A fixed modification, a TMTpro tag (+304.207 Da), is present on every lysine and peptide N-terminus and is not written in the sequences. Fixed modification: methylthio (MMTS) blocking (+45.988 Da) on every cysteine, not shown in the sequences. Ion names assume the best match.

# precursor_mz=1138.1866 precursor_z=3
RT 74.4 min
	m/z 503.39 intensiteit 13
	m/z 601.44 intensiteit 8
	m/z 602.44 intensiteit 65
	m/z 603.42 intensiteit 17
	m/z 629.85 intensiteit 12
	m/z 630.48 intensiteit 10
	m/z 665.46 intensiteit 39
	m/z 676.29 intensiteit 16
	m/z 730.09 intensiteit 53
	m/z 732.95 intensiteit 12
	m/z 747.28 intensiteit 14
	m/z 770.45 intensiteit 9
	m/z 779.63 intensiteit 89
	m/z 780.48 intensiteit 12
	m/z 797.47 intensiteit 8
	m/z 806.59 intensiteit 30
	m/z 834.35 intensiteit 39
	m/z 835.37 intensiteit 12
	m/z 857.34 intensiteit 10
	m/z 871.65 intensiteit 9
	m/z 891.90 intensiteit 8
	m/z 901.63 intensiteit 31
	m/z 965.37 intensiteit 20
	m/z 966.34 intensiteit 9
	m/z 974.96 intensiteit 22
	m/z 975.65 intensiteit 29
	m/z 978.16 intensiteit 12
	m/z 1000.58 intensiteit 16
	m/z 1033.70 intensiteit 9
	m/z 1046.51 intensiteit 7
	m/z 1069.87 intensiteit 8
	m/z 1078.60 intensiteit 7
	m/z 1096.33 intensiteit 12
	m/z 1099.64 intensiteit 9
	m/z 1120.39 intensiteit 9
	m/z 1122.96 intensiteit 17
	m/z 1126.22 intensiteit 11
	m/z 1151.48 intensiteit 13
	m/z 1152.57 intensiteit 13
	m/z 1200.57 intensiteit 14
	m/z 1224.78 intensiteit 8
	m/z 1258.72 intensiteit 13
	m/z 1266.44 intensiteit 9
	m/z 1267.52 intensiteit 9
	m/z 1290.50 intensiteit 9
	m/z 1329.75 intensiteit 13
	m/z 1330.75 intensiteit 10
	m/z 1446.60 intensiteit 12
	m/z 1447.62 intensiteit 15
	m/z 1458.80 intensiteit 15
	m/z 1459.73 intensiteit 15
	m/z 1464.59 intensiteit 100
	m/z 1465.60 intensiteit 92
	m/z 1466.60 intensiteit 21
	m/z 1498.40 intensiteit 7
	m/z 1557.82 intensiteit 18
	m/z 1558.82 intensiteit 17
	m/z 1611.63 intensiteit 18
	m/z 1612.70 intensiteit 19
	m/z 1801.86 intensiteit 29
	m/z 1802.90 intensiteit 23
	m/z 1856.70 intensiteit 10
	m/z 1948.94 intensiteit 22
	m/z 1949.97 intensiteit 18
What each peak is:
ion	m/z
y5	676.29
y6	747.28
y7	834.35
y8	965.37
y10	1151.48
y11	1266.44
y13	1464.59
y13++	732.95
y14	1611.63
y14++	806.59
y17++	978.16
b2	503.39
b3	602.44
b5	770.45
b6	871.65
b7	1000.58
b9	1258.72
b9++	629.85
b10	1329.75
b10++	665.46
b11	1458.80
b11++	730.09
b12	1557.82
b12++	779.63
b14	1801.86
b14++	901.63
b15	1948.94
b15++	974.96
b20++	1224.78
b21++	1290.50
y14-H2O++	797.47
y19-NH3++	1069.87
y13-H2O or y26-H2O++	1446.60
b3 M+1	603.42
y7 M+1	835.37
y8 M+1	966.34
y11 M+1	1267.52
b10 M+1	1330.75
b11 M+1	1459.73
y13 M+1	1465.60
b12 M+1	1558.82
y14 M+1	1612.70
b14 M+1	1802.90
b15 M+1	1949.97
First choice: VVVPATEEEAEVDEFPTDGEMSAQEEDR
How sure: 99%
Modifications: only the fixed ones
Chemical formula: C137[13C]7H223N33[15N]2O58S
Monoisotopic mass: 3411.5472 Da
Precursor error: -2.7 ppm
Explained intensity: 81%
Cleavages seen: 17 of 27
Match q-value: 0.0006
Protein match: Pescadillo homolog (PES1, O00541)
Residues: 286-313
Protein's organism: Homo sapiens
Measured neutral mass: 3411.538 Da
Residues whose order the peaks leave open: V1-V2, P4-A5, D13-E14, P16-T17, G19-E20, Q24-R28

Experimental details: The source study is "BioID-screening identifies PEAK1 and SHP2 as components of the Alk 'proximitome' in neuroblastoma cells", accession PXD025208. Organism: Homo sapiens. Experimental condition: strain: neuroblastoma cell line expressing inducible ALK-BirA*; material: cells; extract: streptavidin pull-down of biotinylated proteins. Cleaved with trypsin. Instrument: Orbitrap Fusion Lumos (fragmentation by CID). The fragment scans are low resolution (about ±0.5 m/z).